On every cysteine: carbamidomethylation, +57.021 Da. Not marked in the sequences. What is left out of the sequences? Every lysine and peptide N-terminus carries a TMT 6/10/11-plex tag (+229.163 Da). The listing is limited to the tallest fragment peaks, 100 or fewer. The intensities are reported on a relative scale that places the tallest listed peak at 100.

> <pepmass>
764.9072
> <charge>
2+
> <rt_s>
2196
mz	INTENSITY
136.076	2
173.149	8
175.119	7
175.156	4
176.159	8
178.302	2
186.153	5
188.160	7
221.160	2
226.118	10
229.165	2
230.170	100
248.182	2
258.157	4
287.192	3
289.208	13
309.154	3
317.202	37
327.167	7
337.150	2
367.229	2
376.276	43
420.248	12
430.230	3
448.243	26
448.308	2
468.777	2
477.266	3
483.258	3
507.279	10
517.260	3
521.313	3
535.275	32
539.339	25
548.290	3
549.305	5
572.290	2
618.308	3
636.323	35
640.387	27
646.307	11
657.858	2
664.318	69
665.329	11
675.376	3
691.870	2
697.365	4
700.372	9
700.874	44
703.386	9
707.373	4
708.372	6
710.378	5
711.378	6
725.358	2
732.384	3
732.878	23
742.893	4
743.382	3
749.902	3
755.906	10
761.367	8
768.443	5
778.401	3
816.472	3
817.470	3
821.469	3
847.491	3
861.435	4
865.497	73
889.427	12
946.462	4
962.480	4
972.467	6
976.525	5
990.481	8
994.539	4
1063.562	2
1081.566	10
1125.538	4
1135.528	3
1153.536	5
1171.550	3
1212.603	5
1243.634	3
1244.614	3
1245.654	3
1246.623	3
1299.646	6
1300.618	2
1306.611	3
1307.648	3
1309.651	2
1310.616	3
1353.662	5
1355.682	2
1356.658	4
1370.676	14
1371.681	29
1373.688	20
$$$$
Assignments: y1 at 376.276, y2 at 539.339, y3 at 640.387, y4 at 768.443, y5 at 865.497, y6 at 994.539, y7 at 1081.566, y8 at 1212.603, b1 at 317.202, b2 at 448.243, b3 at 535.275, b4 at 664.318, b5 at 761.367, b6 at 889.427, b7 at 990.481, b8 at 1153.536, y5-H2O at 847.491, y6-H2O at 976.525, y7-H2O at 1063.562, b2-H2O at 430.230, b3-H2O at 517.260, b4-H2O at 646.307, b7-H2O at 972.467, b8-H2O at 1135.528, a1 at 289.208, a2 at 420.248, a3 at 507.279, a4 at 636.323, a6 at 861.435, a7 at 962.480, a8 at 1125.538, prec-H2O²⁺ at 755.906, internal-PQ at 226.118, internal-PQT-H2O at 309.154, internal-PQT at 327.167, imm(Y) at 136.076, intact tag at 230.170
Call: SMSEPQTYK - 99%
Chemical formula: C61[13C]8H111N13[15N]2O21S
Bonds covered: 8 of 8
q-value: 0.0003
Species: Mus musculus
Precursor neutral mass: 1527.800 Da
Order not fixed by the main ion series: none

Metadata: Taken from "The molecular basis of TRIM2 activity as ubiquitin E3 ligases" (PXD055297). The study covers Homo sapiens and Mus musculus. Recorded for this sample: method: TMT isobaric labelling, high pH reversed-phase fractionation, nanoLC-MS/MS DDA; fraction: fraction 10. Digestion of the proteins employed trypsin. Fragmentation | HCD.